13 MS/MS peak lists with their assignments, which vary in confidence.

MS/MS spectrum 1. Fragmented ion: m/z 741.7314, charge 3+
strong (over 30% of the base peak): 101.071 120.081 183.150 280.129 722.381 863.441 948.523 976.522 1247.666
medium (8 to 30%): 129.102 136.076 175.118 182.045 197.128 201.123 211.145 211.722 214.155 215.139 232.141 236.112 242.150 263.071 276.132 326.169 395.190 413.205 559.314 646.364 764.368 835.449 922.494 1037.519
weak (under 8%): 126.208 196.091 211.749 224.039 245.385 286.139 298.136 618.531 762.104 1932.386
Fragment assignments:
y1 +R	175.12
y5	559.31
y6 +Y	722.38
y8 +SI	922.49
y9 +D	1037.52
y11 +PI	1247.67
b7	764.37
b8 +V	863.44
b9 +I	976.52
b2-H2O	236.11
a9	948.52
int PID	326.17
int PIDS	413.21
Q immonium	101.07
Y immonium	136.08
Best hit: RD[-18.0106]DQPIGVIPIDSIYTPVSR (0.20); else RDD[-18.0106]QPIGVIPIDSIYTPVSR (0.20)
Same sequence; the site is what is uncertain.

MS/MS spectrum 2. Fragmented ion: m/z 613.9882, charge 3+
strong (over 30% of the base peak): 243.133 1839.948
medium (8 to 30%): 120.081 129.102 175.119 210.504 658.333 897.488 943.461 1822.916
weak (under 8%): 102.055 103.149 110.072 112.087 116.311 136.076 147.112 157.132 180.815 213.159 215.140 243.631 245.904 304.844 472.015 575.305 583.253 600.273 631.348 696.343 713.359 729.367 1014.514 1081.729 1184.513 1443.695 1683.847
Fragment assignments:
y1 +R	175.12
y4^2 +N[-17.0265]GR	243.13
y5 +D	600.27
y6 +I	713.36
y8 +AL	897.49
y15	1683.85
b5	658.33
b6 +A	729.37
b8 +VD	943.46
b9 +A	1014.51
y5-NH3	583.25
y6-NH3	696.34
prec	1839.95
E immonium	102.06
R-NH3 immonium	112.09
Best hit: RMLQEAVDALIDN[-17.0265]GRR (0.70)

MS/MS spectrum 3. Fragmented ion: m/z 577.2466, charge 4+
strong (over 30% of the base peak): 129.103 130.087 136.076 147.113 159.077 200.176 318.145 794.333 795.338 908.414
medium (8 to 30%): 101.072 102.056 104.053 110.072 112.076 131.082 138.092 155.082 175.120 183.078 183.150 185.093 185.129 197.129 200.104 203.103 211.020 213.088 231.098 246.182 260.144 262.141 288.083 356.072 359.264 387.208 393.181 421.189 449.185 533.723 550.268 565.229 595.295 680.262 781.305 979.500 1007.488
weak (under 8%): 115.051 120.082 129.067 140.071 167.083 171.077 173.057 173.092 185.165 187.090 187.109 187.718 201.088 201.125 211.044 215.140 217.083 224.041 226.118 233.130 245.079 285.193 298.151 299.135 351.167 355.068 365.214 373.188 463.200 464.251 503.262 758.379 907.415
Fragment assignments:
y1 +K	147.11
y2 +D	262.14
y3 +M	393.18
y5 +GD	565.23
y6 +D	680.26
y7 +T	781.31
b2 +TG	159.08
y1-H2O	129.10
y1-NH3	130.09
a2	131.08
int DGD	288.08
E immonium	102.06
M immonium	104.05
Best hit: TGAGMM[+15.9949]DC[+71.0371]KKALTETDGDMDK with an M+1 precursor (0.40); else TGAGM[+15.9949]MDC[+71.0371]KKALTETDGDMDK with an M+1 precursor (0.40)
Same sequence; the site is what is uncertain.

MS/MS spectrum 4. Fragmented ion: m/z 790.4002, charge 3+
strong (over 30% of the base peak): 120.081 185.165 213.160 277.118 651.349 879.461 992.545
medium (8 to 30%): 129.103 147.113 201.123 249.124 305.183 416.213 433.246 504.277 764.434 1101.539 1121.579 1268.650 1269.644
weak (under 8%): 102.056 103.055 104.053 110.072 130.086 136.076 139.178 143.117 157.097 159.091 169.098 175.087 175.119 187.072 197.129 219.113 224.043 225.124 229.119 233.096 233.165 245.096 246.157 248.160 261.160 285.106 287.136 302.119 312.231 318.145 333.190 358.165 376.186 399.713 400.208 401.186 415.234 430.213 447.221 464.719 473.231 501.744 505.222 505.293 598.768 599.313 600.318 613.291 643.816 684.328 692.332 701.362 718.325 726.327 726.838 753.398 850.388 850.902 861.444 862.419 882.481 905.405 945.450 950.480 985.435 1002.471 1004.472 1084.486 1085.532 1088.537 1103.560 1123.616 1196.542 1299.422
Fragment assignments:
y1 +K	147.11
y2 +T	248.16
y3 +G	305.18
y4 +Q	433.25
y5 +A	504.28
y6 +F	651.35
y7 +L	764.43
y8 +D	879.46
y9 +I	992.55
y10 +E	1121.58
y11 +F	1268.65
b2 +LV	213.16
b3 +V	312.23
b6 +W[+31.9898]NG	701.36
b8 +PM[+15.9949]	945.45
b9 +G	1002.47
b10 +V	1101.54
y1-H2O	129.10
y1-NH3	130.09
y4-H2O	415.23
y4-NH3	416.21
y8-H2O	861.44
y8-NH3	862.42
y10-H2O	1103.56
b6-NH3	684.33
b9-NH3	985.44
a2	185.17
int GV	157.10
int ID-CO	201.12
int FA	219.11
int ID	229.12
int LF-CO	233.17
int PM[+15.9949]	245.10
int FE-CO	249.12
int LF	261.16
int FE	277.12
int QGT	287.14
int GPM[+15.9949]	302.12
int VW[+31.9898]	318.15
int VFE	376.19
int PM[+15.9949]GV	401.19
int DLFA	447.22
E immonium	102.06
M immonium	104.05
F immonium	120.08
W immonium	159.09
y11+i	1269.64
Best hit: LVVW[+31.9898]NGPM[+15.9949]GVFEIDLFAQGTK (0.85)
Calculated monoisotopic mass: 2368.1773 Da | Cleavages seen: 16 of 20 | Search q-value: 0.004 | Taxon: Bacillus subtilis

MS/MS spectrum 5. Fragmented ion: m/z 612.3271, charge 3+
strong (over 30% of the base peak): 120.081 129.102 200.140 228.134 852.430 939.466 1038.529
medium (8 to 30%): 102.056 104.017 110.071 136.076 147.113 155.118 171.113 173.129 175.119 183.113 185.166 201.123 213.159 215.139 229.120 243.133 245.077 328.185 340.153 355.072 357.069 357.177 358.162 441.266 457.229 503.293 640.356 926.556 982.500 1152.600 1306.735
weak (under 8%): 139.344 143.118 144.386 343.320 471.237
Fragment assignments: no ion series assigned
Best hit: unassigned

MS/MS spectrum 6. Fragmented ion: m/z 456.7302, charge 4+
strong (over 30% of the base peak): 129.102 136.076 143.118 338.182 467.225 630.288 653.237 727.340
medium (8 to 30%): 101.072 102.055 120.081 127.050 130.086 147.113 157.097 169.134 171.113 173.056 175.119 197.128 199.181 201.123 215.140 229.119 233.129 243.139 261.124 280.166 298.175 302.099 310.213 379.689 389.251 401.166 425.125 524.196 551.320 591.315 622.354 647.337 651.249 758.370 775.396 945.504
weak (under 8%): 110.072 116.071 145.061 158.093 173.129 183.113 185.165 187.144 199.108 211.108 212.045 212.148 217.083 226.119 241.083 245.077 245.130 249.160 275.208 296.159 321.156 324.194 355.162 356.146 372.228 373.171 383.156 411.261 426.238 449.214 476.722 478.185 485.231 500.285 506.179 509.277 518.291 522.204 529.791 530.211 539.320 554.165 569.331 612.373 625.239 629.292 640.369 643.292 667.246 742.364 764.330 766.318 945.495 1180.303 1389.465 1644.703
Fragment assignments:
y1 +K	147.11
y2 +K	275.21
y3 +N	389.25
y4 +E	518.29
y5 +E	647.34
y6 +Q	775.40
y8 +GL	945.50
y9^2 +I	529.79
b2 +VG	157.10
b4 +D[+23.9581]E	425.13
b5 +V	524.20
b6 +E	653.24
b7 +I	766.32
y1-NH3	130.09
y3-NH3	372.23
y4-H2O	500.29
y6-NH3	758.37
y6-NH3^2	379.69
b5-H2O	506.18
a2	129.10
a6	625.24
Q immonium	101.07
E immonium	102.06
Best hit: VGDEVEIIGLQEENKK + an aluminium ion in place of three protons (+23.958 Da) (site open) (0.90)
Taxon: Bacillus subtilis

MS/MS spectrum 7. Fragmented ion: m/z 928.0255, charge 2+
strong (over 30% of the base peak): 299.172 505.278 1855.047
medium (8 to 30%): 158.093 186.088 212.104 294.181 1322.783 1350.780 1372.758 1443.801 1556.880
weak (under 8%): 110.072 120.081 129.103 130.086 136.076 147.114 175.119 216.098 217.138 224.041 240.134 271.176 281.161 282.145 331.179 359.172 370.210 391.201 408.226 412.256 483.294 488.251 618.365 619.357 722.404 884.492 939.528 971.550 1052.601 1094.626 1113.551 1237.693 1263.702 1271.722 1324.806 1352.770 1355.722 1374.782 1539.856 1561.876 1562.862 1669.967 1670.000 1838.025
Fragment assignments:
y1 +K	147.11
y2 +F	294.18
y3 +N	408.23
y4 +P	505.28
y5 +L	618.37
y8 +PIE[+14.0157]	971.55
y11 +GSR	1271.72
y12 +T	1372.76
y13 +A	1443.80
y13^2	722.40
y14 +I	1556.88
y15 +I	1669.97
b2 +NA	186.09
b3 +I	299.17
b4 +I	412.26
b5 +A	483.29
b9	884.49
b11 +PI	1094.63
b12 +E[+14.0157]	1237.69
b12^2	619.36
b13 +L	1350.78
b15 +PN	1561.88
y1-H2O	129.10
y1-NH3	130.09
y3-NH3	391.20
y4-NH3	488.25
y12-NH3	1355.72
y14-NH3	1539.86
b3-H2O	281.16
b3-NH3	282.15
a2	158.09
a3	271.18
a13	1322.78
prec	1855.05
int PN	212.10
int PNF	359.17
F immonium	120.08
Best hit: NAIIATGSRPIE[+14.0157]LPNFK (0.90)
Calculated monoisotopic mass: 1854.0363 Da | Cleavages seen: 12 of 16 | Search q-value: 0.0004 | Taxon: Bacillus subtilis

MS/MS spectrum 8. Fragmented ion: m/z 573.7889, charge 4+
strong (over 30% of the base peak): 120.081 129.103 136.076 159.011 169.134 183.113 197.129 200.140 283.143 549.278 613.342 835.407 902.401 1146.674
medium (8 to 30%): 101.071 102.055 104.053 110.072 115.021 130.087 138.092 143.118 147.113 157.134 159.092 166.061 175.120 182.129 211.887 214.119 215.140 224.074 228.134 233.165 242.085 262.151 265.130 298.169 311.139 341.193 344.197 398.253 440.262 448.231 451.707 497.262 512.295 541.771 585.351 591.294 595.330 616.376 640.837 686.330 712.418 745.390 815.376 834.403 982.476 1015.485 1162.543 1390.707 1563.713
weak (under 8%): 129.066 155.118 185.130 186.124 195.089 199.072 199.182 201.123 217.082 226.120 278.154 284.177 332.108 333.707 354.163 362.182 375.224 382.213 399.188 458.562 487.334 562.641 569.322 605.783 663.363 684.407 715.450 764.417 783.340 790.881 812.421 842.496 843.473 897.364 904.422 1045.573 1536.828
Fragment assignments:
y1 +K	147.11
y2 +M	278.15
y7	897.36
y10^2 +ANK	605.78
y13^2 +QEL	790.88
b4	398.25
b5 +N	512.30
b6 +T	613.34
b7 +V	712.42
y1-H2O	129.10
y1-NH3	130.09
y13-NH3	1563.71
b6-H2O	595.33
b6-H2O^2	298.17
a6	585.35
Q immonium	101.07
E immonium	102.06
M immonium	104.05
Best hit: RAGINTVQELANKTE[+14.0157]EDMMK (0.15); else RAGINTVQELANKTEE[+14.0157]DMMK (0.15); else RAGINTVQELANKTEED[+14.0157]MMK (0.05)
Same sequence; the site is what is uncertain.

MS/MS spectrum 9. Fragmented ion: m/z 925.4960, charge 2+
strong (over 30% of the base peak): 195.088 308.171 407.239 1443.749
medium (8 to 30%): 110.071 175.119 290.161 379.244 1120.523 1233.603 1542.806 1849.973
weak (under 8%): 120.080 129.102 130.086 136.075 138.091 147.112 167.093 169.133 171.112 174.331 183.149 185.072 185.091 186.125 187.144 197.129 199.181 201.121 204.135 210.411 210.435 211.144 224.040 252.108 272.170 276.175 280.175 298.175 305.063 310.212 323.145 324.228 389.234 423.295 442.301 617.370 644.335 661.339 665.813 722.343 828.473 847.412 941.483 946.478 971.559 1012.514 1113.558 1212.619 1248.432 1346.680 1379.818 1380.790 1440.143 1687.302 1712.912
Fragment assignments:
y1 +R	175.12
y5	661.34
y7 +GE	847.41
y8 +V	946.48
y9 +C[+71.0371]	1120.52
y10 +I	1233.60
y11 +I	1346.68
y12 +P	1443.75
y13 +V	1542.81
y15 +GI	1712.91
b2 +HG	195.09
b3 +I	308.17
b4 +V	407.24
b6 +PI	617.37
y5-NH3	644.34
b3-H2O	290.16
b4-H2O	389.23
a2	167.09
a3	280.18
a4	379.24
prec	1849.97
int VP-CO	169.13
int GI	171.11
int PI-CO	183.15
int VP	197.13
int PI	211.14
int IVP	310.21
int PII	324.23
int IVPI	423.30
H immonium	110.07
Best hit: HGIVPIIC[+71.0371]VGETLE[+14.0157]ER (0.20); else HGIVPIIC[+71.0371]VGETLEE[+14.0157]R (0.20)
Same sequence; the site is what is uncertain.

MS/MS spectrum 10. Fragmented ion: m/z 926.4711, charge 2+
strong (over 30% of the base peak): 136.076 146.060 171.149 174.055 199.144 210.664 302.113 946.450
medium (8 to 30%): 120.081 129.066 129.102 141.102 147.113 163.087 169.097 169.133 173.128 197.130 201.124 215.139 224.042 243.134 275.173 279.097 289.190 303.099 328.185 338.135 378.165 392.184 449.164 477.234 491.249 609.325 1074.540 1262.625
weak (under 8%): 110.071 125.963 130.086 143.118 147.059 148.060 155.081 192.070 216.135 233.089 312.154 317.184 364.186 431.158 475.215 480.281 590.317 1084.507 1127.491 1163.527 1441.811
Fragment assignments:
y1 +E	148.06
y2 +W[+3.9949]	338.14
y8	946.45
y9 +K	1074.54
y11 +TS	1262.63
b2 +VV	199.14
b4 +YD	477.23
b5 +I	590.32
y3-H2O	449.16
a2	171.15
int TSK	317.18
int VYD	378.17
int YDI	392.18
int PPATI	480.28
int VYDI	491.25
int PPATIE	609.33
Y immonium	136.08
Best hit: VVYDITSKPPATIEW[+3.9949]E (0.40)

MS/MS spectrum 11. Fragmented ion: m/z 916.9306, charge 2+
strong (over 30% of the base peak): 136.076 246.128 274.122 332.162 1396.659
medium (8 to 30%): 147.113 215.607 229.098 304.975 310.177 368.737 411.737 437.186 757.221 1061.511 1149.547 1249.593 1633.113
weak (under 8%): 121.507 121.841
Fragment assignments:
y1 +K	147.11
y2 +Y	310.18
y9	1061.51
y11 +TS	1249.59
y12 +F	1396.66
b2 +VC[+71.0371]	274.12
b3 +Y	437.19
a2	246.13
Y immonium	136.08
Best hit: VC[+71.0371]YFTSN[+0.9840]GITHIDYK (0.65)

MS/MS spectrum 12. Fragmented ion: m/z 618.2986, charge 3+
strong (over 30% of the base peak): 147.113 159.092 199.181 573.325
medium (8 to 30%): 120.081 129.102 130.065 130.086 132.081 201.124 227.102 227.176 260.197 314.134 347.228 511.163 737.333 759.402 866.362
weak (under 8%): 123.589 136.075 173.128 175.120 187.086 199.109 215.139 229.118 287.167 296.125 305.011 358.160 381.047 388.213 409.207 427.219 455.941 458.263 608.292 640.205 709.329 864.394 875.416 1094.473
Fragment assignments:
y1 +K	147.11
y2 +I	260.20
y3 +S	347.23
y5 +PE	573.33
y5^2	287.17
y6 +W	759.40
b2 +LL	227.18
b5 +E[+23.9581]DL	608.29
b6 +E	737.33
b7 +E	866.36
b9 +LD	1094.47
y1-H2O	129.10
y1-NH3	130.09
y4-H2O	458.26
a2	199.18
int SI-CO	173.13
int PE-CO	199.11
int SI	201.12
int PE	227.10
int DL	229.12
int PES-H2O	296.13
int PES	314.13
int DLE	358.16
int PESI	427.22
int E[+23.9581]DLE	511.16
W immonium	159.09
Best hit: LLEDLEELDWPESIK + an aluminium ion in place of three protons (+23.958 Da) (site open) (0.90)
Taxon: Bacillus subtilis

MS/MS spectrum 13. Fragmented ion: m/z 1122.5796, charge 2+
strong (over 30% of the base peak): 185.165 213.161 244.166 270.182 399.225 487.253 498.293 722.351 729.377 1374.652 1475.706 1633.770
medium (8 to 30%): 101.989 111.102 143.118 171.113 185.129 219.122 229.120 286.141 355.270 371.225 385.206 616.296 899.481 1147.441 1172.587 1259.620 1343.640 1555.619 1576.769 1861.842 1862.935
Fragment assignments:
y2 +PK	244.17
y5 +GGE	487.25
y6 +E	616.30
y7 +L	729.38
y9 +AV	899.48
y11 +C[+71.0371]V	1172.59
y12 +S	1259.62
y13 +N[+0.9840]	1374.65
y14 +T	1475.71
y15 +T	1576.77
y16 +G	1633.77
b2 +VI	213.16
b3 +G	270.18
b5 +ID	498.29
a2	185.17
int IG-CO	143.12
int IG	171.11
int ID	229.12
int GID	286.14
int IGID	399.23
Best hit: VIGIDLGTTN[+0.9840]SC[+71.0371]VAVLEGGEPK (0.90)
Taxon: Bacillus subtilis

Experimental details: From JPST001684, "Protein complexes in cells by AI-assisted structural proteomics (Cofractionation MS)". Sample source (organism): Bacillus subtilis subsp. subtilis str. 168. The proteins were cleaved with trypsin. Run on Q Exactive.